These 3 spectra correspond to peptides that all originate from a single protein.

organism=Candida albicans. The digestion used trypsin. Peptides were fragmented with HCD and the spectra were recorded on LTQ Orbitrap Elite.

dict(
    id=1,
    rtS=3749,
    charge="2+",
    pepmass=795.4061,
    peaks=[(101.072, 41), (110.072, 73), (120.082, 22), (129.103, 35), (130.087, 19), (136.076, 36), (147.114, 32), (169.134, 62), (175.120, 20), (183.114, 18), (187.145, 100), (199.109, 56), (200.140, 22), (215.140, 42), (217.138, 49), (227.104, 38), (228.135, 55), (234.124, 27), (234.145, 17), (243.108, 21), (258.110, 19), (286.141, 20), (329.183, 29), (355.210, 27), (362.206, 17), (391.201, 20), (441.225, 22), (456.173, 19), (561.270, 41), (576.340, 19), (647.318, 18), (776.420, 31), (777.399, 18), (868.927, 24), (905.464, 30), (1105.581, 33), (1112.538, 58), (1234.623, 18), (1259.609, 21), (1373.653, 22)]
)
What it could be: {"LNQESLEAETLQSK": 0.99}
Identified fragments: immonium Q at 101.072, y1-H2O at 129.103, y1-NH3 at 130.087, y1 at 147.114, a2 at 200.140, b2 at 228.135, y2 at 234.145, y3 at 362.206, y5 at 576.340, y7 at 776.420, y8 at 905.464, y10 at 1105.581, y11 at 1234.623
Likely also present: TINFGGTEEVVHER [z=2] - y1 at 175.120, b2 at 215.140, b3 at 329.183, y3 at 441.225, y10 at 1112.538, y11 at 1259.609, y12 at 1373.653

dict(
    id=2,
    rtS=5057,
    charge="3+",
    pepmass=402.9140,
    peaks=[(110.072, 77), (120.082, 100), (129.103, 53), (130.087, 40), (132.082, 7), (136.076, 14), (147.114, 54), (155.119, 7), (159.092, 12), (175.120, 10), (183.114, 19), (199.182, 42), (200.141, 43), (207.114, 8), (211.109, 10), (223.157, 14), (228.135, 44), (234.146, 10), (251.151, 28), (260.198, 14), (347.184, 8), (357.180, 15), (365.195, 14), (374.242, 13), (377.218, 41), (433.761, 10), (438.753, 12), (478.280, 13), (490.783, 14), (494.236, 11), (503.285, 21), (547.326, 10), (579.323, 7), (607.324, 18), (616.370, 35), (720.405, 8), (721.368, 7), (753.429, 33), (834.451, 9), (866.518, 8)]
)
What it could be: {"LLNLHLENLK": 0.99}
Identified fragments: immonium H at 110.072, y1-H2O at 129.103, y1-NH3 at 130.087, y1 at 147.114, a2 at 199.182, LN-CO internal at 200.141, LH-CO internal at 223.157, LN internal at 228.135, LH internal at 251.151, y2 at 260.198, LEN internal at 357.180, NLH internal at 365.195, y3 at 374.242, y6^2+ at 377.218, y7^2+ at 433.761, LNLH internal at 478.280, y8^2+ at 490.783, HLEN internal at 494.236, y4 at 503.285, y9^2+ at 547.326, y5 at 616.370, y6 at 753.429, y7 at 866.518

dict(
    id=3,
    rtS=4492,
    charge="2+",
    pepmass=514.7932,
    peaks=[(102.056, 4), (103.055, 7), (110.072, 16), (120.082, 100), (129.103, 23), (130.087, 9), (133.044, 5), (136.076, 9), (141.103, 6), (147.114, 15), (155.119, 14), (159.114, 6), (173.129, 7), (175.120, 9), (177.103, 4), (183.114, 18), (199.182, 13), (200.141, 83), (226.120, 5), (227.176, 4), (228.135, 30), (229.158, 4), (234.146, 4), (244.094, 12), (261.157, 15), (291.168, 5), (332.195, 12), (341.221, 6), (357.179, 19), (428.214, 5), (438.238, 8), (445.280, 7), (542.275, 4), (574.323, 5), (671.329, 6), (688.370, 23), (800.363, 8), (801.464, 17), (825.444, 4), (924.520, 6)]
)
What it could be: {"NLINELANK": 0.99}
Identified fragments: immonium E at 102.056, y1-H2O at 129.103, y1-NH3 at 130.087, y1 at 147.114, a2 at 200.141, b2 at 228.135, y2 at 261.157, y3 at 332.195, b3 at 341.221, INE internal at 357.179, NELA internal at 428.214, b4-NH3 at 438.238, y4 at 445.280, y5 at 574.323, y6 at 688.370

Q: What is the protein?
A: Nucleoporin NSP1 (NSP1, A0A1D8PGV7).

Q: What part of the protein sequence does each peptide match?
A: LNQESLEAETLQSK (510-523), NLINELANK (650-658), LLNLHLENLK (685-694).

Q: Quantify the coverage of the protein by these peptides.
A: 33 of 718 residues covered (5%).